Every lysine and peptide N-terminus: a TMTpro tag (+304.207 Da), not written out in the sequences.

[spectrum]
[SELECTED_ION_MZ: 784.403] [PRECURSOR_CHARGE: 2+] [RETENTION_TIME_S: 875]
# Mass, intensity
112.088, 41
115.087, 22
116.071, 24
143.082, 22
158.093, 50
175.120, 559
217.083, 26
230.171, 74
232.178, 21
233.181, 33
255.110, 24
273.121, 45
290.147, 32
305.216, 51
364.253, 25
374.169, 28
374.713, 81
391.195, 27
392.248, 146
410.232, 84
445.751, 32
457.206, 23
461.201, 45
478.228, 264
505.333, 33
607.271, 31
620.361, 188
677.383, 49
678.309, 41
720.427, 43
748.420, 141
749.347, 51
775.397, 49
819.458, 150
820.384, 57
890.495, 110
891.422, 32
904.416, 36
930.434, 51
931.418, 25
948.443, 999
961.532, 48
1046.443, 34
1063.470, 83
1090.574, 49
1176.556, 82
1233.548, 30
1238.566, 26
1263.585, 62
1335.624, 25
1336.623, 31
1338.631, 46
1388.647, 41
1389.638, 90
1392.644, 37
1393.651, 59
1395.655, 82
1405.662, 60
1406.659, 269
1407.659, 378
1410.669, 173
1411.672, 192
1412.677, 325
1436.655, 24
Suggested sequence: SLDGAAAAESTDR
Match confidence: almost certain, 99%
Modifications: only the fixed ones | Monoisotopic mass: 1566.7810 Da | Intensity explained: 61% | Protein match: Protein 4.1 (Epb41, P48193) | Organism: Mus musculus | Neutral mass: 1566.791 Da
Matched peaks: 175.120 (y1+), 290.147 (y2+), 391.195 (y3+), 478.228 (y4+), 607.271 (y5+), 678.309 (y6+), 749.347 (y7+), 820.384 (y8+), 891.422 (y9+), 948.443 (y10+), 1063.470 (y11+), 1176.556 (y12+), 392.248 (b1+), 505.333 (b2+), 620.361 (b3+), 677.383 (b4+), 748.420 (b5+), 819.458 (b6+), 890.495 (b7+), 961.532 (b8+), 1090.574 (b9+), 158.093 (y1-NH3+), 273.121 (y2-NH3+), 374.169 (y3-NH3+), 461.201 (y4-NH3+), 930.434 (y10-H2O+), 931.418 (y10-NH3+), 1046.443 (y11-NH3+), 364.253 (a1+), 720.427 (a5+), 775.397 (precursor-H2O++), 115.087 (internal AA-CO), 143.082 (internal AA), 217.083 (internal ES), 112.088 (imm. R-NH3), 305.216 (intact tag)

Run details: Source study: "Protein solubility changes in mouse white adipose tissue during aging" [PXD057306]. Organism: Mus musculus. Conditions of this sample: run type: fraction series; material: white adipose tissue; fraction: basic pH reverse phase fraction 12. Proteins were digested with trypsin. Spectra from Q Exactive HF, fragmentation method HCD.